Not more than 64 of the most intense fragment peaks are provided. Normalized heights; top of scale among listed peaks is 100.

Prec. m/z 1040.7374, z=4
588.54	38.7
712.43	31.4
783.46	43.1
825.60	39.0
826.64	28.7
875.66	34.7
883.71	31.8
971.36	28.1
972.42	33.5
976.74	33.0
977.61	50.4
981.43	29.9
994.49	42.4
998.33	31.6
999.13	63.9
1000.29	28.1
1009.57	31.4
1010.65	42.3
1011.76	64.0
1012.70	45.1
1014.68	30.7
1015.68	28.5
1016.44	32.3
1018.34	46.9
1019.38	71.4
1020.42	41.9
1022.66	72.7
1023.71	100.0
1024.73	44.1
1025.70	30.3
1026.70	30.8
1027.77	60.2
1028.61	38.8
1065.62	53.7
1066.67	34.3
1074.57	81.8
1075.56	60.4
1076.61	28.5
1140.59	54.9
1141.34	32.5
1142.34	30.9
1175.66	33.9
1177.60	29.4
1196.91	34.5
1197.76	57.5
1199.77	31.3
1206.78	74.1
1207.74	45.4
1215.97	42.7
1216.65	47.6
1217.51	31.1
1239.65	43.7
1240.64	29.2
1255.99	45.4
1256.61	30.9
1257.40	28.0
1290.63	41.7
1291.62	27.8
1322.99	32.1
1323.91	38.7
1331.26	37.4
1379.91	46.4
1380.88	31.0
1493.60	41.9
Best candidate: VASGEAGGITQHIGAYHVETDNGMITFLDTPGHAAFTSMR (99%)
PTMs: none
Calculated mass: 4158.9528 Da
Precursor mass error: -7.8 ppm
Matched intensity: 20%
Cleavages seen: 8 of 39
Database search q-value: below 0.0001
Precursor neutral mass: 4158.920 Da
Residues the ladder does not order: V1-Q11, H12-V18, E19-L28, G32-H33, A35-R40
Assignments:
588.54	38.7 = ?
712.43	31.4 = y6
783.46	43.1 = y7
825.60	39.0 = ?
826.64	28.7 = ?
875.66	34.7 = ?
883.71	31.8 = ?
971.36	28.1 = b11
972.42	33.5 = ?
976.74	33.0 = ?
977.61	50.4 = y9
981.43	29.9 = b20-H2O^2+ or b20-NH3^2+
994.49	42.4 = ?
998.33	31.6 = ?
999.13	63.9 = ?
1000.29	28.1 = ?
1009.57	31.4 = ?
1010.65	42.3 = ?
1011.76	64.0 = ?
1012.70	45.1 = ?
1014.68	30.7 = ?
1015.68	28.5 = ?
1016.44	32.3 = ?
1018.34	46.9 = ?
1019.38	71.4 = ?
1020.42	41.9 = ?
1022.66	72.7 = ?
1023.71	100.0 = ?
1024.73	44.1 = ?
1025.70	30.3 = ?
1026.70	30.8 = ?
1027.77	60.2 = ?
1028.61	38.8 = ?
1065.62	53.7 = ?
1066.67	34.3 = ?
1074.57	81.8 = y10
1075.56	60.4 = y10 13C
1076.61	28.5 = ?
1140.59	54.9 = ?
1141.34	32.5 = ?
1142.34	30.9 = ?
1175.66	33.9 = y11
1177.60	29.4 = ?
1196.91	34.5 = ?
1197.76	57.5 = ?
1199.77	31.3 = ?
1206.78	74.1 = y22^2+
1207.74	45.4 = ?
1215.97	42.7 = ?
1216.65	47.6 = ?
1217.51	31.1 = ?
1239.65	43.7 = ?
1240.64	29.2 = ?
1255.99	45.4 = ?
1256.61	30.9 = ?
1257.40	28.0 = ?
1290.63	41.7 = y12
1291.62	27.8 = y12 13C
1322.99	32.1 = ?
1323.91	38.7 = ?
1331.26	37.4 = ?
1379.91	46.4 = ?
1380.88	31.0 = ?
1493.60	41.9 = b29^2+

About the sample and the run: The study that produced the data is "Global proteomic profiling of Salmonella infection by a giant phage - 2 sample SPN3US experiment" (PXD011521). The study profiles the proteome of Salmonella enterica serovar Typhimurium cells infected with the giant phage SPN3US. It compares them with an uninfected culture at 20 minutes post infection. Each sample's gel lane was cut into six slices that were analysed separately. The proteins underwent trypsin digestion. Tandem mass spectra were obtained on LTQ Orbitrap Velos. Low-resolution MS/MS; allow 0.5 m/z on fragment masses.